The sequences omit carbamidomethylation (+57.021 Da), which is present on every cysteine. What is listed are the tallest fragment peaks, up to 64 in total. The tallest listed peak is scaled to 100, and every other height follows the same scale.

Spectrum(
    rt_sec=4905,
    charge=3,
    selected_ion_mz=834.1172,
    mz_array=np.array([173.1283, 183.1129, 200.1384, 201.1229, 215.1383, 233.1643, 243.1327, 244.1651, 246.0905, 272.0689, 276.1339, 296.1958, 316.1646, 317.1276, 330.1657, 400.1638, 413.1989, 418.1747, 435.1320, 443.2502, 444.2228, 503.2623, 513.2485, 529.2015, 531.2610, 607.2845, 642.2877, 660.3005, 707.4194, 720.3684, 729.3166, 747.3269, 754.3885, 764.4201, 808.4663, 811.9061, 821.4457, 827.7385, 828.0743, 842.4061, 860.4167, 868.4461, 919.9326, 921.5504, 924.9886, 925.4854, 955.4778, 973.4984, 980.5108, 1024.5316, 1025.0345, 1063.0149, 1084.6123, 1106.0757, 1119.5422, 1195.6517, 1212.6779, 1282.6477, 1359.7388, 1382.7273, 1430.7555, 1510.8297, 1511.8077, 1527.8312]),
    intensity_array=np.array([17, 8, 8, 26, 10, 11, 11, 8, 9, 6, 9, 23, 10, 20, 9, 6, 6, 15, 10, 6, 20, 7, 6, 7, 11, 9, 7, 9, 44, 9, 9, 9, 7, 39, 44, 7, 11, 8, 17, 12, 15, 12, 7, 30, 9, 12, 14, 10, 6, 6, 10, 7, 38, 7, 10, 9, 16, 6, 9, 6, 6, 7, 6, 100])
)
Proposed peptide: ISLETGGMAIPAFQYITPNHIVK (confidence 0.99)
PTMs: none; Calculated mass: 2499.3196 Da; Precursor error: +4.1 ppm; Matched intensity: 65%; Cleavages seen: 10 of 22; Order not shown by the fragments: I1-S2, L3-E4, T5-A9, P11-A12, P18-K23
Fragment ions: y6 at 707.4194, y7 at 808.4663, y8 at 921.5504, y9 at 1084.6123, y10 at 1212.6779, y11 at 1359.7388, y13 at 1527.8312, y13 2+ at 764.4201, b2 at 201.1229, b4 at 443.2502, b9 at 860.4167, b10 at 973.4984, y10-NH3 at 1195.6517, b2-H2O at 183.1129, b3-H2O at 296.1958, b9-H2O at 842.4061, b20-NH3 2+ at 1063.0149, a2 at 173.1283, internal IT at 215.1383, internal LE at 243.1327, internal GGM at 246.0905, internal FQ at 276.1339, internal PAF at 316.1646, internal GGMA at 317.1276, internal SLE at 330.1657, internal PAFQ at 444.2228, internal PAFQY at 607.2845, internal PAFQYI at 720.3684

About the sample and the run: This sample is of Nasonia vitripennis origin. Protease: trypsin. Note that the instrument was Q Exactive HF.